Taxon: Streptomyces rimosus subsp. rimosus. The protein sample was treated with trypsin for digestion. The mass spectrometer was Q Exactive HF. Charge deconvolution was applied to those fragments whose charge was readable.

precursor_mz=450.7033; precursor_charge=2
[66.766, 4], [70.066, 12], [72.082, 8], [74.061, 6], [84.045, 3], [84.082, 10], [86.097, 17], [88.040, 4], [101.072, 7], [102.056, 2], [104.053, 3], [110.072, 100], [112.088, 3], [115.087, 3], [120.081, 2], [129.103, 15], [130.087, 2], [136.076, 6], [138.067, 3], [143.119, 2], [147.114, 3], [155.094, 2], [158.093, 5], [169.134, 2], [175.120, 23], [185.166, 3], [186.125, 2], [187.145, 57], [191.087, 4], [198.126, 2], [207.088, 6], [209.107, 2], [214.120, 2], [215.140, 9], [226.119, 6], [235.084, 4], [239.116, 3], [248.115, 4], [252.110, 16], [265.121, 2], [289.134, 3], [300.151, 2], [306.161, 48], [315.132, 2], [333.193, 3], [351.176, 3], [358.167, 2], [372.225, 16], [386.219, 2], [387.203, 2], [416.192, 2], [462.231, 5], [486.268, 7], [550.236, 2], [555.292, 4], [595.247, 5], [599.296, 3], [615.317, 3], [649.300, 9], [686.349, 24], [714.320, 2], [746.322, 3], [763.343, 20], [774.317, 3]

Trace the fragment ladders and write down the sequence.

Neutral mass 899.392 Da (precursor m/z 450.7033, 2+).

With water plus a proton (19.018) as the starting point, the y ladder from the C-terminus reads:
y1 175.120: +156.102 = R
y2 306.161: +131.041 = M
y4 550.236: +244.075 = a gap consistent with D + E, or M(+15.99) + P
y5 649.300: +99.064 = V
y6 763.343: +114.043 = N
Final y -> MH+: 137.06 = H

Reading from the N-terminal end, the b series starts at a proton (1.007):
b2 252.110: +251.103 = a gap consistent with H + N
b3 351.176: +99.066 = V
b5 595.247: +244.071 = a gap consistent with D + E, or M(+15.99) + P
Going from the last b ion to the whole peptide (MH+ minus water): 287.14 = a gap consistent with M + R, or T + W

So far the sequence reads HNV[244.071 Da]MR, with masses in place of the unread parts.

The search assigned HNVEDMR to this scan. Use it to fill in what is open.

244.071: ED, 244.070 by calculation
Whole peptide: calculated 899.392 Da, measured 899.392.

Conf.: 0.99
Fragment assignments: 72.082 -> Imm-V, 84.045 -> Imm-E-H2O, 88.040 -> Imm-D, 102.056 -> Imm-E, 104.053 -> Imm-M, 110.072 -> Imm-H, 112.088 -> Imm-R-NH3, 158.093 -> y1-NH3, 175.120 -> y1, 186.125 -> NV-CO internal, 214.120 -> NV internal, 235.084 -> b2-NH3, 252.110 -> b2, 289.134 -> y2-NH3, 306.161 -> y2, 351.176 -> b3, 550.236 -> y4, 595.247 -> b5, 649.300 -> y5, 746.322 -> y6-NH3, 763.343 -> y6